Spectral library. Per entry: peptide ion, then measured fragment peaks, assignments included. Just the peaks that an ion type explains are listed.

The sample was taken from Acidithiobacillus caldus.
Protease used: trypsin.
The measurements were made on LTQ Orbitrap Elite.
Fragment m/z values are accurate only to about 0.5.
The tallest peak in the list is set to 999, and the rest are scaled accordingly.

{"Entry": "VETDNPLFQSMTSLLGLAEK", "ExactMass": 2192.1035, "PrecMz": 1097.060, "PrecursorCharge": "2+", "MZ": [347.1,517.3,630.4,752.4,830.5,916.4,931.6,1027.6,1044.6,1062.6,1131.5,1149.7,1150.7,1563.7], "relInt": [197,280,353,193,526,314,297,222,336,286,180,999,385,150], "annotation": ["y3","y5","y6","b7-NH3","y8","b8","y9","b9-NH3","b9 or y10-H2O","y10","b10","y11","y11 isotope","b14"]}
Conf.: high, 99%

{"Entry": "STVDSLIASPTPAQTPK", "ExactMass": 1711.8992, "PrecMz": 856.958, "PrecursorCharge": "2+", "MZ": [345.2,490.3,585.3,603.4,641.4,688.4,698.5,716.4,717.5,742.5,769.5,770.4,787.5,839.5,840.6,848.0,874.6,908.5,909.5,926.6,979.7,997.6,998.7,1054.6,1072.6,1092.7,1093.8,1110.7,1240.7,1368.8,1469.9,1470.7], "relInt": [31,17,117,98,117,27,146,211,27,40,199,27,186,999,311,256,183,26,46,842,167,676,159,61,108,53,28,251,15,71,101,18], "annotation": ["y3","b5","b6-H2O","b6","y6","a7","b7-H2O","b7","b7 isotope","y7","b8-H2O","b8-H2O isotope","b8","y8","y8 isotope","parent-H2O++","b9","y9-H2O","y9-NH3","y9","y10-H2O","y10","y10 isotope","b11-H2O","b11","y11-H2O","y11-H2O isotope","y11","b13","b14","b15","b15 isotope"]}
Conf.: high, 99%

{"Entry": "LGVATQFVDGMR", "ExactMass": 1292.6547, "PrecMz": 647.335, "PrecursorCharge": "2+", "MZ": [242.1,270.1,313.2,341.2,345.2,363.2,424.3,442.3,478.2,479.2,552.3,553.3,570.3,577.3,638.4,700.4,717.4,724.4,725.3,798.5,816.5,817.6,835.5,852.5,853.4,931.6,932.5,953.5,1024.5,1025.5,1101.5,1119.6], "relInt": [31,93,32,94,27,235,116,89,342,57,106,124,92,285,999,34,65,540,171,38,103,55,51,420,142,119,63,443,308,92,45,71], "annotation": ["a3","b3","a4","b4","y3-H2O","y3","b5-H2O","b5","y4","y4 isotope","b6-H2O","b6-NH3","b6","y5","parent-H2O++","b7-NH3","b7","y6","y6 isotope","b8-H2O","b8","b8 isotope","y7-NH3","y7","y7 isotope","b9","b9 isotope","y8","y9","y9 isotope","b11-H2O","b11"]}
Conf.: high, 99%

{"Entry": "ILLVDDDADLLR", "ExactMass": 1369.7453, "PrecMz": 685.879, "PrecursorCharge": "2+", "MZ": [199.1,227.2,340.3,411.4,439.4,516.4,554.4,570.4,572.9,587.4,676.9,800.4,817.5,932.5,970.5,1031.6,1032.6,1083.7,1144.7,1196.7], "relInt": [57,164,206,116,128,67,110,66,351,97,999,48,241,959,52,555,44,65,503,65], "annotation": ["a2","b2","b3","a4","b4","y4","b5","y5-NH3","y10++","y5","parent-H2O++","y7-NH3","y7","y8","b9","y9","y9 isotope","b10","y10","b11"]}
Conf.: high, 99%

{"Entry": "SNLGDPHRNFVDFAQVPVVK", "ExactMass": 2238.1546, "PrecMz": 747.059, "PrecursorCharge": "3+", "MZ": [361.2,442.3,487.2,496.2,541.4,569.8,619.3,669.4,676.9,740.5,785.9,850.0,877.0,877.5,887.6,899.4,963.0,1002.5,1003.6,1020.0,1047.0,1101.6,1230.7,1231.7,1344.8], "relInt": [88,442,130,92,152,413,652,363,973,458,212,183,999,663,431,762,332,822,330,235,316,117,101,81,82], "annotation": ["b7++","y4","b5","b9++","y5","b10++","b11++","y6","b12++","y7","b14++","b15++","y15++","b8","y8","b16++","y17++","y9","y9 isotope","y18++","b19++","y10","y11-H2O","y11-H2O isotope","y12-H2O"]}
Conf.: high, 99%

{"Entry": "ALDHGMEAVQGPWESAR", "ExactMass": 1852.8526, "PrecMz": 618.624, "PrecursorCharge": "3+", "MZ": [185.2,315.2,333.2,373.2,401.7,413.2,462.3,462.7,465.8,517.8,526.8,555.3,648.4,745.4,802.5,803.4,825.5,826.5,913.5,924.5,930.5,931.5,1034.6,1052.6,1053.6,1109.5,1110.6], "relInt": [23,27,249,288,281,161,264,427,324,96,389,382,68,360,999,345,329,110,76,330,361,72,21,272,71,98,24], "annotation": ["b2","y3-H2O","y3","y6++","y7++","b8++","y4","b9++","y8++","b10-H2O++","b10++","b11++","y5","y6","y7","y7 isotope","b8","b8 isotope","y8-NH3","b9","y8","y8 isotope","b10-H2O","b10","b10 isotope","b11","b11 isotope"]}
Conf.: high, 99%